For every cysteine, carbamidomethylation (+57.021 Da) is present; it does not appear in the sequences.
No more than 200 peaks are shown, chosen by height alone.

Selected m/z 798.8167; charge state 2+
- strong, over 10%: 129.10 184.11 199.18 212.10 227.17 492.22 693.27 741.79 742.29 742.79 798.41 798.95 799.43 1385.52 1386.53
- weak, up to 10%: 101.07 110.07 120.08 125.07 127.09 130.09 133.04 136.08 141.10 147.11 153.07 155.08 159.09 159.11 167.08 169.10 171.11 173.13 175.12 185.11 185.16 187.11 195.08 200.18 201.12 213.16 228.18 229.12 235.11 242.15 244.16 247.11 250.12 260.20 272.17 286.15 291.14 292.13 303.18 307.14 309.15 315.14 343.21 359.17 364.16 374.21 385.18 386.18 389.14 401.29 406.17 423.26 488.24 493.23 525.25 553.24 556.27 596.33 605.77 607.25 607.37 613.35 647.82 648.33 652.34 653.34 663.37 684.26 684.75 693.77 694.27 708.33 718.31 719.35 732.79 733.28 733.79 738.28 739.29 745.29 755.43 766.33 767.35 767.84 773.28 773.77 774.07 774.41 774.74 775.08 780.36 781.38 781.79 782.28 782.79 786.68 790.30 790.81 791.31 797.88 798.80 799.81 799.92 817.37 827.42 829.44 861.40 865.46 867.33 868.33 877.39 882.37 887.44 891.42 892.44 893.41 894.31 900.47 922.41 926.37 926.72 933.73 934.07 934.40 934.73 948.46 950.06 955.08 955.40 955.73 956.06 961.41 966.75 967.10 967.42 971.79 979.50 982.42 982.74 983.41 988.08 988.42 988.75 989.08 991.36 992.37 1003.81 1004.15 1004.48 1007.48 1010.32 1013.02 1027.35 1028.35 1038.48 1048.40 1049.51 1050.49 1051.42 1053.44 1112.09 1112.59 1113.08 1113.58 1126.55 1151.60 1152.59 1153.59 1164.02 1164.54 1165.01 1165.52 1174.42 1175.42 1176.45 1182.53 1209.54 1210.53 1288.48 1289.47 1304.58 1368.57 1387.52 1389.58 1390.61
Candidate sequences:
* NPPNFCEMDGQCK 99%
Elemental formula: C64H97N19O23S3; Calculated monoisotopic mass: 1595.6167 Da; Precursor error: +1.4 ppm; Protein match: Antileukoproteinase (SLPI, P03973); Order taken from the database: G10-Q11
Identified fragments:
101.07  imm(Q)
120.08  imm(F)
129.10  y1-H2O
130.09  y1-NH3
133.04  imm(C(cam))
147.11  y1
184.11  a2
185.11  a2 isotope
195.08  b2-NH3
212.10  b2
291.14  b3-H2O
292.13  b3-NH3
307.14  y2
309.15  b3
359.17  internal PNF
406.17  b4-NH3
492.22  y4
493.23  y4 isotope
553.24  b5-NH3
607.25  y5
684.26  y11-H2O++
684.75  y11-NH3++
693.27  y11++
693.77  y11++ isotope
694.27  y11++ 2nd isotope
732.79  y12-H2O++
733.28  y12-NH3++
738.28  y6
739.29  y6 isotope
741.79  y12++
742.29  y12++ isotope
742.79  y12++ 2nd isotope
790.30  parent-NH3++
867.33  y7
868.33  y7 isotope
1027.35  y8
1028.35  y8 isotope
1174.42  y9
1175.42  y9 isotope
1288.48  y10
1289.47  y10 isotope
1385.52  y11
1386.53  y11 isotope

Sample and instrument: Organism: Homo sapiens. The sample: material: primary fallopian tube epithelial cells. The peptide ions were fragmented by HCD.